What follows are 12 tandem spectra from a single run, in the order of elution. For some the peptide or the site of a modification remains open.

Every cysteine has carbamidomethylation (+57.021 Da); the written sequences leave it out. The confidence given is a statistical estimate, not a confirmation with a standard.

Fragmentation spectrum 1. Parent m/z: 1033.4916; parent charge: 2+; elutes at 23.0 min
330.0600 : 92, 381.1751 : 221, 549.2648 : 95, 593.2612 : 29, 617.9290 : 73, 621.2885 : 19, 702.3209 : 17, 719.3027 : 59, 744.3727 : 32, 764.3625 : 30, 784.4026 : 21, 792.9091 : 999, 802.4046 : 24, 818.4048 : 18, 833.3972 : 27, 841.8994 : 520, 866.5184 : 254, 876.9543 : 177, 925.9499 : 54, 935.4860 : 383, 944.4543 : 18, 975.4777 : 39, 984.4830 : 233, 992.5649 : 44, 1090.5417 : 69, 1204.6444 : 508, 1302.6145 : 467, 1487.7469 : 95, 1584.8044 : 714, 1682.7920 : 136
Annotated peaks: 866.52 [y_9+]; 1090.54 [y_11+]; 1302.61 [y_13+]; 1682.79 [y_17+]; 841.90 [y_17++]; 925.95 [y_19++]; 764.36 [b_8+]; 992.56 [y_11-H3PO4+]; 1204.64 [y_13-H3PO4+]; 1487.75 [y_16-H3PO4+]; 744.37 [y_16-H3PO4++]; 1584.80 [y_17-H3PO4+]; 792.91 [y_17-H3PO4++]; 833.40 [y_17-NH3++]; 876.95 [y_19-H3PO4++]; 984.48 [parent-H3PO4++]; 381.18 [PPAD internal]; 549.26 [PAPPAD internal]; 593.26 [PPADPD internal]
Putative peptide: SQPAPPADPDGS(+79.97)PGGAARPIK (90%)
Monoisotopic mass: 2064.9630 Da
Precursor error: +2.7 ppm
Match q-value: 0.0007

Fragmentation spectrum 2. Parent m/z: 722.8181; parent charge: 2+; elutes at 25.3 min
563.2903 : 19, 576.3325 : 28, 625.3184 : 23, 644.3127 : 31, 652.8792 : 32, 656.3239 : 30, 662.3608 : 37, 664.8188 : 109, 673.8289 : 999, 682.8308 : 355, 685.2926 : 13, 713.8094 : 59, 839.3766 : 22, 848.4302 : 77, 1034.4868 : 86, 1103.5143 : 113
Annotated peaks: 563.29 [y_5+]; 662.36 [y_6+]; 848.43 [y_8+]; 1034.49 [y_10+]; 1103.51 [y_11-H3PO4+]; 685.29 [b_7-H3PO4+]; 673.83 [parent-H3PO4++]; 713.81 [parent-H2O++]
Putative peptide: SRS(+79.97)GEGEVSGLMR (60%); S(+79.97)RSGEGEVSGLMR (25%)
Too few site-determining ions to place the modification firmly.

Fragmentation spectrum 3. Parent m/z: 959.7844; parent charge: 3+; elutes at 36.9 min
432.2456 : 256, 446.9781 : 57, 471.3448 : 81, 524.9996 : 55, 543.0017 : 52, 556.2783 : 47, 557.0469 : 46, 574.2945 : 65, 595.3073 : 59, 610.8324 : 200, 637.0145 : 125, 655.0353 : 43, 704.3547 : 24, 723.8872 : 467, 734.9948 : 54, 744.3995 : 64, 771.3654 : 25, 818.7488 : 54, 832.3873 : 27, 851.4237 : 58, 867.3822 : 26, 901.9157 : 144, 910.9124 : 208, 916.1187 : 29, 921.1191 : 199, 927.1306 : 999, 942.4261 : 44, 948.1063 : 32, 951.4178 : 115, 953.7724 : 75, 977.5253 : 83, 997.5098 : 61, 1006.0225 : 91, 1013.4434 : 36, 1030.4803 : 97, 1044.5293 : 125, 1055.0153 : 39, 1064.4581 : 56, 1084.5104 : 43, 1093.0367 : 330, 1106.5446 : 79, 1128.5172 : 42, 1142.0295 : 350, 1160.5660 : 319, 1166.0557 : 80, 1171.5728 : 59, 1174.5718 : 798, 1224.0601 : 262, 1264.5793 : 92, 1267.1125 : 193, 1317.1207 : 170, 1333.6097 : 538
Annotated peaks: 432.25 [y_4+]; 595.31 [y_5+]; 977.53 [y_9+]; 610.83 [y_11++]; 723.89 [y_13++]; 1055.02 [y_18++]; 1264.58 [b_11+]; 1142.03 [b_20++]; 1006.02 [y_18-H3PO4++]; 1106.54 [y_20-H3PO4++]; 1333.61 [b_12-H3PO4+]; 901.92 [b_16-H3PO4++]; 1093.04 [b_20-H3PO4++]; 1174.57 [b_21-H3PO4++]; 1317.12 [b_24-H3PO4++]; 927.13 [parent-H3PO4+++]; 953.77 [parent-H2O+++]
Putative peptide: (-17.03)-QVDLESNPQNRS(+79.97)PESRPSVVYPSTK (85%)
Monoisotopic mass: 2876.3342 Da
Precursor error: -1.0 ppm
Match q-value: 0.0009

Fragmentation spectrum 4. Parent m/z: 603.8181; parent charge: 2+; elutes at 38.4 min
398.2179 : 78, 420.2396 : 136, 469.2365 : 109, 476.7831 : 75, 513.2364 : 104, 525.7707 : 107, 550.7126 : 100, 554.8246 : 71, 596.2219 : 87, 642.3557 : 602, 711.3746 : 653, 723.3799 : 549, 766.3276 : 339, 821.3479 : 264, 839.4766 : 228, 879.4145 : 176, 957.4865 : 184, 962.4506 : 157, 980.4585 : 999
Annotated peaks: 766.33 [y_6+]; 879.41 [y_7+]; 980.46 [y_8+]; 962.45 [y_8-H2O+]
Putative peptide: LITLEEEMTK (90%)
Monoisotopic mass: 1205.6213 Da
Precursor error: +0.3 ppm
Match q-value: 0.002

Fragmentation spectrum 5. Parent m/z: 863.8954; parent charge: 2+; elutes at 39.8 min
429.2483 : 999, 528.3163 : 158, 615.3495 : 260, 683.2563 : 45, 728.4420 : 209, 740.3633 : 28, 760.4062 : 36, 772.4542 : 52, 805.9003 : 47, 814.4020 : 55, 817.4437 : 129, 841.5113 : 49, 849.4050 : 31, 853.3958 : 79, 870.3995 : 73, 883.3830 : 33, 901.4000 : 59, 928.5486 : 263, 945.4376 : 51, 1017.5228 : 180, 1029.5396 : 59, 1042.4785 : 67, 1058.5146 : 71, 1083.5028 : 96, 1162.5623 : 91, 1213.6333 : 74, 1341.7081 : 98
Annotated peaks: 429.25 [y_4+]; 528.32 [y_5+]; 615.35 [y_6+]; 728.44 [y_7+]; 841.51 [y_8+]; 928.55 [y_9+]; 1341.71 [y_14-H3PO4+]; 901.40 [b_10-H3PO4+]
Putative peptide: ASEGAS(+79.97)SESLLSVPGQK (55%); ASEGASS(+79.97)ESLLSVPGQK (40%)
Too few site-determining ions to place the modification firmly.

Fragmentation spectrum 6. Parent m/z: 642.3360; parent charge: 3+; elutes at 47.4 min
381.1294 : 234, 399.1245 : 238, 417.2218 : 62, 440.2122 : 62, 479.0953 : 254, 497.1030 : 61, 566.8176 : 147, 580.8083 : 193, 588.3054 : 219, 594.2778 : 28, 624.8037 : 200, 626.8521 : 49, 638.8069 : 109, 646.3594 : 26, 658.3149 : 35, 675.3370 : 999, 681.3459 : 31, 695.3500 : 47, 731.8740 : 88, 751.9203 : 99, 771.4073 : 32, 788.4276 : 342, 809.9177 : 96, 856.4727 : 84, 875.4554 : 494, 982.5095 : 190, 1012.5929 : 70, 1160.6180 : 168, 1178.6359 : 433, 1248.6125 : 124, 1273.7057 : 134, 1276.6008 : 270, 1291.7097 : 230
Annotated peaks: nothing assigned
Putative peptide: unidentified

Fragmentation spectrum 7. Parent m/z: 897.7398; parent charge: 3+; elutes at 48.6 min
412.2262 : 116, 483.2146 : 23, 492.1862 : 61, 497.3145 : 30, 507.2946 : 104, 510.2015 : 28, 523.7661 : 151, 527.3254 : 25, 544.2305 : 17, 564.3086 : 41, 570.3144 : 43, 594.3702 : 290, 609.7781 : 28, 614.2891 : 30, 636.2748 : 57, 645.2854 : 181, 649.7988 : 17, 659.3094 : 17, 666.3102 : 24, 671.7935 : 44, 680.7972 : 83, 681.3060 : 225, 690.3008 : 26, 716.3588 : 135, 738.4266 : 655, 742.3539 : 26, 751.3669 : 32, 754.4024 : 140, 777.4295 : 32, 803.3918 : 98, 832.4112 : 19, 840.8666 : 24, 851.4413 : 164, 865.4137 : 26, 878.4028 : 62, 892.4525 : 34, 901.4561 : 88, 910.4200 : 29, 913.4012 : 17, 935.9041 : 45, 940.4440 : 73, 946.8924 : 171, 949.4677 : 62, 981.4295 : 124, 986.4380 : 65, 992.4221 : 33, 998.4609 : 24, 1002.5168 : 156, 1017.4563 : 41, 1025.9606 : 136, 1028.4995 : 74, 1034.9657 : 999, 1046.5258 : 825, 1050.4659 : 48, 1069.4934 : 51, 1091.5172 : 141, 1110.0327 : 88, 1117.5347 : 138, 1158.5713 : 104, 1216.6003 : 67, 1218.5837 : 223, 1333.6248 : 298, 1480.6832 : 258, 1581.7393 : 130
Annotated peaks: nothing assigned
Putative peptide: none found

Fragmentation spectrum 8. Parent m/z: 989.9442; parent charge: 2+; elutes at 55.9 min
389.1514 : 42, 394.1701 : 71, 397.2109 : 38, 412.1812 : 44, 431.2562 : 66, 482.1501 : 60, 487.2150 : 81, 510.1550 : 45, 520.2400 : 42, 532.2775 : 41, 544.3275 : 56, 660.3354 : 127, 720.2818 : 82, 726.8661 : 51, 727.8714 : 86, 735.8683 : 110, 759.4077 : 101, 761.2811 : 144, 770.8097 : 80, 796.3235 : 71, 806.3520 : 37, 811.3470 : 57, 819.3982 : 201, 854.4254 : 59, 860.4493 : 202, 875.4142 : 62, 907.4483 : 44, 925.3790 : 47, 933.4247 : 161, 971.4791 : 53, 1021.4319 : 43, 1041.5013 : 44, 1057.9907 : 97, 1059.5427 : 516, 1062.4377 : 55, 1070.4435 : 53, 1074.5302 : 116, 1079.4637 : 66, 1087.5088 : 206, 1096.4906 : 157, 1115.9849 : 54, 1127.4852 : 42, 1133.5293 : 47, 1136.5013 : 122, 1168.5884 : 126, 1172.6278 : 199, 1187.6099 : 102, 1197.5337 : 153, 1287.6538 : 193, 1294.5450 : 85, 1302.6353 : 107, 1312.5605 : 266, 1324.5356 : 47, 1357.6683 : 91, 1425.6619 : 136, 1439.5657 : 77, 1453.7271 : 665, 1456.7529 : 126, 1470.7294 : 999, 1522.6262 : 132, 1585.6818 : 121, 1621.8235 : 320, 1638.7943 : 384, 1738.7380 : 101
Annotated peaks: nothing assigned
Putative peptide: no reliable match

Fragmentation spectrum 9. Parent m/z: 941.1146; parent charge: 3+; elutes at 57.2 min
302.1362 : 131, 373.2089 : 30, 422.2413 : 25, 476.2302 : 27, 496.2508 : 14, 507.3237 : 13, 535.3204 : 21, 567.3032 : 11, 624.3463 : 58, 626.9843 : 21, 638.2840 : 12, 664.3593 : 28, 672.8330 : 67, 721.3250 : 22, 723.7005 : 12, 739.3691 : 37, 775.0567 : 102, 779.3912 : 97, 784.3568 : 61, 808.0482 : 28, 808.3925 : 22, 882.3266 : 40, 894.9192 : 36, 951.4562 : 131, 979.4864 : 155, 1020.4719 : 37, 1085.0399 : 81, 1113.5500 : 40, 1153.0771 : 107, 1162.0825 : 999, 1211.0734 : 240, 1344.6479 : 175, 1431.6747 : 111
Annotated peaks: 496.25 [y_4+]; 624.35 [y_5+]; 739.37 [y_6+]; 951.46 [y_8+]; 476.23 [y_8++]; 1211.07 [y_22++]; 302.14 [b_3+]; 1020.47 [y_9-H3PO4+]; 1344.65 [y_12-H3PO4+]; 672.83 [y_12-H3PO4++]; 1431.67 [y_13-H3PO4+]; 894.92 [y_16-H3PO4++]; 1085.04 [y_20-H3PO4++]; 1113.55 [y_21-H3PO4++]; 1162.08 [y_22-H3PO4++]; 422.24 [PGPLG internal]; 535.32 [PGPLGI internal]
Putative peptide: ETAVPGPLGIEDISPNLS(+79.97)PDDKSFSR (90%)
Monoisotopic mass: 2820.3219 Da
Precursor error: +0.0 ppm

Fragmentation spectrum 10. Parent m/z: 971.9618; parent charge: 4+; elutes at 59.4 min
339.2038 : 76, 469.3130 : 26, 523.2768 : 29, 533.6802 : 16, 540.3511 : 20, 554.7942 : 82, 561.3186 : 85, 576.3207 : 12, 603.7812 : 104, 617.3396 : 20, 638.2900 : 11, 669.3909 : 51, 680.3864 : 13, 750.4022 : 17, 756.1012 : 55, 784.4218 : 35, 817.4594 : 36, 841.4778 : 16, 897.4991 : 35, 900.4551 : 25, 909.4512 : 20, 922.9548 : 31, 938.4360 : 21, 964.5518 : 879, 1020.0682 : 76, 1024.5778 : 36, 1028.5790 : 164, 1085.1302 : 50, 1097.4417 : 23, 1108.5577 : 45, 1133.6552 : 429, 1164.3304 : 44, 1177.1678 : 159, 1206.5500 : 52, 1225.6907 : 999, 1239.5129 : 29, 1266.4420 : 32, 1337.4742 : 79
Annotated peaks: 469.31 [y_4+]; 540.35 [y_5+]; 669.39 [y_6+]; 784.42 [y_7+]; 897.50 [y_8+]; 964.55 [y_18++]; 1028.58 [y_19++]; 1085.13 [y_20++]; 1133.66 [y_21++]; 756.10 [y_21+++]; 1177.17 [y_22++]; 1225.69 [y_23++]; 817.46 [y_23+++]; 1164.33 [b_9+]; 1020.07 [y_19-NH3++]; 1266.44 [b_11-H3PO4+]; 1337.47 [b_12-H3PO4+]; 339.20 [PLQ internal]
Putative peptide: LLEDS(+79.97)DS(+79.97)EDEAAPSPLQPALRPNPTAILDEAPKPK (90%)
Monoisotopic mass: 3883.8170 Da
Precursor error: +0.3 ppm
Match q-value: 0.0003

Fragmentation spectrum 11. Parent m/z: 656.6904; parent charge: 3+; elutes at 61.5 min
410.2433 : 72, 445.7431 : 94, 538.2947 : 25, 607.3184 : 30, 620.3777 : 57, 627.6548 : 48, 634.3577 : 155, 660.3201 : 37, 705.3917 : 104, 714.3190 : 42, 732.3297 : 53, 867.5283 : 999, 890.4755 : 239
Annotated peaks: nothing assigned
Putative peptide: unidentified

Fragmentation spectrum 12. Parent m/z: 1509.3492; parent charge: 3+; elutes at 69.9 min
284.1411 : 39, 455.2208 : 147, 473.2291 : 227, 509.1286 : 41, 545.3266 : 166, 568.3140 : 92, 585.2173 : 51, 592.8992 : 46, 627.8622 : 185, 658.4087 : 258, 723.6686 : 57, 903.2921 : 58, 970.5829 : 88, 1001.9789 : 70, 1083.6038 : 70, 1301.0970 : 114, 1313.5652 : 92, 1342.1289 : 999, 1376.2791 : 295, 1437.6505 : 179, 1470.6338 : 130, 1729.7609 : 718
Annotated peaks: nothing assigned
Putative peptide: unidentified

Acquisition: Sample origin: Homo sapiens. Sample conditions: strain: P31/FUJ; material: acute myeloid leukaemia cell line cells; health: acute myeloid leukaemia; extract: phosphopeptide enrichment (TiO2). Proteolysis was carried out with trypsin. Measured on Q Exactive.